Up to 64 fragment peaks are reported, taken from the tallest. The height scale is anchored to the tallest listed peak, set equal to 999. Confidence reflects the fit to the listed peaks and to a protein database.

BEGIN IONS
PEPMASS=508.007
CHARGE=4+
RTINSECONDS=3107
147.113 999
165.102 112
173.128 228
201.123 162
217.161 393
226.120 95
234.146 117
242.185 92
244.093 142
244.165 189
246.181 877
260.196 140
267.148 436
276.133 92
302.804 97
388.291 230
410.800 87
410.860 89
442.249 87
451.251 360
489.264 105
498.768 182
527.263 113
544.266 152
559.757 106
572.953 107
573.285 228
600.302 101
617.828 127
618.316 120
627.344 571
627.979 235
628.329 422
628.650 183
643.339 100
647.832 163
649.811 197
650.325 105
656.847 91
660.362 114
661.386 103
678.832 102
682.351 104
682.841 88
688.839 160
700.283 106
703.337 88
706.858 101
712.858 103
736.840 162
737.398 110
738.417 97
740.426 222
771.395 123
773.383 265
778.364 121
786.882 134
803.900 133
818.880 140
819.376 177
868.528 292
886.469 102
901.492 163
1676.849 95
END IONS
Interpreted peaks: y1+ (147.113) | y2+ (246.181) | y4+ (489.264) | y5+ (618.316) | y10++ (617.828) | y11++ (682.351) | y13++ (803.900) | y15+++ (627.979) | b10++ (649.811) | y5-H2O+ (600.302) | y12-H2O++ (737.398) | a2+ (267.148)
Interpretation: FFQDKELRSM[Oxidation]IEQDVK (confident, 99%)
Chemical formula: C89H141N23O29S; Explained intensity: 30%; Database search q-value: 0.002; Measured neutral mass: 2027.999 Da; Residues the ladder does not order: F2-Q3, D4-K5, L7-M10, Q13-D14

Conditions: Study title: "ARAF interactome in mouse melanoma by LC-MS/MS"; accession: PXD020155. Sample organism: Mus musculus. Sample conditions: strain: NRAS-mutated mouse melanoma cells; material: cultured melanoma cells; medium: HAM F-12 with 10% fetal bovine serum; extract: anti-ARAF immunoprecipitation, on-bead tryptic digest. Peptides were produced with trypsin as the protease. Instrument: Q Exactive HF-X; fragmentation: HCD.